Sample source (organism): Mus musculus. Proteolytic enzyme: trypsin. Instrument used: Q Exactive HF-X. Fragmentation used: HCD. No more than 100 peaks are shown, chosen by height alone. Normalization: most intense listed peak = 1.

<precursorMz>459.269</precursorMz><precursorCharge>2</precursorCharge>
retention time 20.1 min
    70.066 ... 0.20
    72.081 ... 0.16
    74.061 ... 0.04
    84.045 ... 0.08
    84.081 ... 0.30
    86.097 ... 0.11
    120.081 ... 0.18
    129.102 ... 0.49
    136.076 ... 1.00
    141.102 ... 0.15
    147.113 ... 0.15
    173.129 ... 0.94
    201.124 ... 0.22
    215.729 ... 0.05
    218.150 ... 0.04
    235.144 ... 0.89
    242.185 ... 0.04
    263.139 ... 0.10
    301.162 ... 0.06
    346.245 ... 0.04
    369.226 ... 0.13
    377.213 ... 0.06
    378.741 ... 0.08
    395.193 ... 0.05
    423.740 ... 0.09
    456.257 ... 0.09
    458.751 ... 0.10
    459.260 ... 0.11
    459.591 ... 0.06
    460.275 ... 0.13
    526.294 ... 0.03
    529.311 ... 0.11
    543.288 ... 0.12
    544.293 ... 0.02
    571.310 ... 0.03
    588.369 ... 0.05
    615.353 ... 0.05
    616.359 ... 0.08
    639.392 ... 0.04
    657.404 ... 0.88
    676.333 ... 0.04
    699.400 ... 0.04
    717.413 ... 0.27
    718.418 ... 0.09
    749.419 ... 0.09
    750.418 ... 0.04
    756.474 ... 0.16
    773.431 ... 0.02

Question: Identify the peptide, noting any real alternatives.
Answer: TVEELKAK (firm, 99%)

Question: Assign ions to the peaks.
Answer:
y1 147.113
y2 218.150
y3 346.245
y5 588.369
y6 717.413
b2 201.124
y1-H2O 129.102
y6-H2O 699.400
b7-H2O++ 377.213
a1 74.061
a2 173.129
imm(V) 72.081
imm(E-H2O) 84.045
imm(K-NH3) 84.081
imm(L/I) 86.097
y6 isotope 718.418